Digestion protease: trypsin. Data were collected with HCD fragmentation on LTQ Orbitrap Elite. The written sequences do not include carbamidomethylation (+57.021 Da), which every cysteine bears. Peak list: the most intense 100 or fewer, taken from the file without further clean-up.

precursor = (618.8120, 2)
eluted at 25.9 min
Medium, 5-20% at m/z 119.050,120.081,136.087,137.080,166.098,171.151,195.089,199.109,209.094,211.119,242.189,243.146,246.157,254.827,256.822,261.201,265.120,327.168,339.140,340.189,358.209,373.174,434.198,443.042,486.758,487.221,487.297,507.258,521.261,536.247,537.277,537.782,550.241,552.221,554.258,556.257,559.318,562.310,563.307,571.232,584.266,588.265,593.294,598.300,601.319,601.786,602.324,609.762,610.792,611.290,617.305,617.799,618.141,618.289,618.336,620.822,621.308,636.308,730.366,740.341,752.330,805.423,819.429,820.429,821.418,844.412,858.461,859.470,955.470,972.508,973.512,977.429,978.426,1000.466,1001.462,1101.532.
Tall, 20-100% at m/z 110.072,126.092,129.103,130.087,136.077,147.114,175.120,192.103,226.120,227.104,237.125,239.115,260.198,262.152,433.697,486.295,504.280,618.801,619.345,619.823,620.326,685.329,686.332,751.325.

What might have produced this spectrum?
YTNKEDPELK, 99%

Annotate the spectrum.
147.114: y1; 260.198: y2; 486.295: y4; 601.319: y5; 730.366: y6; 858.461: y7; 972.508: y8; 486.758: y8^2; 537.277: y9^2; 265.120: b2; 507.258: b4; 636.308: b5; 751.325: b6; 977.429: b8; 129.103: y1-H2O; 130.087: y1-NH3; 242.189: y2-H2O; 955.470: y8-NH3; 237.125: a2; 340.189: internal PEL; 373.174: internal KED; 487.221: internal NKED; 136.077: immonium Y; 137.080: immonium Y+i; 261.201: y2+i; 487.297: y4+i; 537.782: y9^2+i; 752.330: b6+i; 859.470: y7+i; 973.512: y8+i; 978.426: b8+i

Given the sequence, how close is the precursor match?
Calculated m/z 618.8090 implies an error of +4.9 ppm.